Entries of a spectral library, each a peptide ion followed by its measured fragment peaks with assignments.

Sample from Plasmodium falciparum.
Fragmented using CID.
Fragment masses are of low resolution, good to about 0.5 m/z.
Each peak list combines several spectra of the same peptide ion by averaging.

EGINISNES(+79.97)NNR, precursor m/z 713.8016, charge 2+
228.11	2	?
289.17	3	y2+
396.14	20	b4-H2O+
397.24	7	?
403.19	5	y3+
414.25	3	b4+
464.31	5	?
472.29	3	y4-H3PO4+
481.40	5	?
482.28	6	?
486.41	3	?
499.39	4	a5+
507.22	2	y8++
509.27	72	b5-H2O+
510.36	24	?
515.24	4	y9-H3PO4++
527.30	12	b5+
528.36	3	b5+ M+1
555.66	5	?
564.42	15	y9++
566.24	2	?
568.21	6	?
570.26	14	y4+
572.16	3	?
579.45	3	?
583.28	4	?
596.29	11	b6-H2O+
597.31	7	?
601.32	8	y5-H3PO4+
620.81	3	y10++
630.23	6	?
638.69	12	?
639.53	4	?
647.46	63	?
648.43	4	?
649.87	3	?
656.06	83	?
656.86	6	?
696.12	45	?
697.00	18	?
698.61	3	?
699.38	6	y5+
705.16	26	?
705.95	3	?
785.30	6	?
796.35	3	y6-NH3+
802.39	39	y7-H3PO4+
803.35	12	y7-H3PO4+ M+1
813.31	17	y6+
814.31	4	y6+ M+1
839.34	7	b8-H2O+
840.53	6	?
857.53	3	b8+
882.38	5	y7-H2O+
883.33	14	y7-NH3+
884.32	3	y7-NH3+ M+1
900.34	100	y7+
901.41	33	y7+ M+1
915.40	3	y8-H3PO4+
1013.31	11	y8+
1014.44	5	y8+ M+1
1029.51	3	y9-H3PO4+
1127.50	8	y9+
1128.53	4	y9+ M+1
Assignment confidence: 99%

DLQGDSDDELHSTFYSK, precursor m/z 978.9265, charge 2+
645.34	38	y5+
801.48	53	?
847.54	52	?
870.58	46	?
927.73	30	?
930.72	100	?
936.11	66	?
941.39	84	?
1089.55	17	?
1225.51	79	b11+
1226.57	81	y10+
1312.55	28	b12+
1341.68	22	y11+
1372.65	20	?
1413.68	13	b13+
1428.68	71	y12+
1429.67	34	y12+ M+1
1543.73	21	y13+
1601.74	49	?
1723.80	36	b15+
1724.77	24	b15+ M+1
Assignment confidence: 99%